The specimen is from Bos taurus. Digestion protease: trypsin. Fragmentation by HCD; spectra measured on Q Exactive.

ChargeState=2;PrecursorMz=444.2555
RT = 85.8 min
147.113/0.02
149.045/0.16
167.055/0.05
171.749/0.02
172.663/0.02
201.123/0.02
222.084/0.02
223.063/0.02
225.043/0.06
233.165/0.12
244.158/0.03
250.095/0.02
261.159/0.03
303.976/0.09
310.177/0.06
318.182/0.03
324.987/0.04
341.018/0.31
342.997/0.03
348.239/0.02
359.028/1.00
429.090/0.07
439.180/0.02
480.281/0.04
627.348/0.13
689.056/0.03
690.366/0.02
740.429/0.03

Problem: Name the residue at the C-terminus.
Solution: The residue is lysine (K).

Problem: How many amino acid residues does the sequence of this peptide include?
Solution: 7 residues.

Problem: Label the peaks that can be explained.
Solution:
- y1, 147.113
- a2, 233.165
- b2, 261.159
- y2, 310.177
- y4, 480.281
- y5, 627.348
- y6, 740.429

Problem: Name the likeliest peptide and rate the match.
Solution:
  FLFGIYK | 99%

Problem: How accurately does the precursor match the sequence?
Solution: Theoretical m/z = 444.2549, thus error = +1.3 ppm.